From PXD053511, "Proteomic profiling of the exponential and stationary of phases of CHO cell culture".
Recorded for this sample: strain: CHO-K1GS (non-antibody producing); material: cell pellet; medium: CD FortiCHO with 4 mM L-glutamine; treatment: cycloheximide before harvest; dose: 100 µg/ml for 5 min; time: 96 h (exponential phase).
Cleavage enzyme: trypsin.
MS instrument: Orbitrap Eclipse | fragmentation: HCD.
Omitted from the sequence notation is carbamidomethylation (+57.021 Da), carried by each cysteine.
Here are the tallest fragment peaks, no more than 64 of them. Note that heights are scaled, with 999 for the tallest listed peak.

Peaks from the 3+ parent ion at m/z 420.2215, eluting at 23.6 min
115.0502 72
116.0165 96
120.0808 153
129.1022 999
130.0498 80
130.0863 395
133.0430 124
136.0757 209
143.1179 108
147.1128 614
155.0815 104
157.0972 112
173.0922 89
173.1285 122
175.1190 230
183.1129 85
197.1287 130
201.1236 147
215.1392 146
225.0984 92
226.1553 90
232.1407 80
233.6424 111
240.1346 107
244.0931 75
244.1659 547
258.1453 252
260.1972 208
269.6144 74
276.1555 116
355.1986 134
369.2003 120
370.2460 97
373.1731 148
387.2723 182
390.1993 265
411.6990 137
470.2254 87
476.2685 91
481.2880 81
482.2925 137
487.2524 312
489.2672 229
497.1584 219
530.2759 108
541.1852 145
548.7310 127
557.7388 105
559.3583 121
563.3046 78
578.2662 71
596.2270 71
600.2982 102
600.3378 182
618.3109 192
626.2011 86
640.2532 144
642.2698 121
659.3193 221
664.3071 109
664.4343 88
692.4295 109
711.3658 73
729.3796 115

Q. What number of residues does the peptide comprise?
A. Residues: 11.

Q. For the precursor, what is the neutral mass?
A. 1257.643 Da, calculated as (m/z − 1.00728) × 3.

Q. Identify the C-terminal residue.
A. The residue is lysine (K).

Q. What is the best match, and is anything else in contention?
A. KIGACELNEPK (prob. 0.99)

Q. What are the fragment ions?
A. 129.1022: y1-H2O, 147.1128: y1, 244.1659: y2, 130.0863: y1-NH3, 487.2524: y4, 659.3193: b6, 600.3378: y5, 355.1986: y3-H2O, 133.0430: Imm-C(cam), 729.3796: y6, 530.2759: b5, 370.2460: b4, 226.1553: y2-H2O, 470.2254: y4-NH3, 711.3658: y6-H2O

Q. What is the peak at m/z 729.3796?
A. The annotation at m/z 729.3796 is y6, which stands for the last 6 residues (ELNEPK), charge 1+.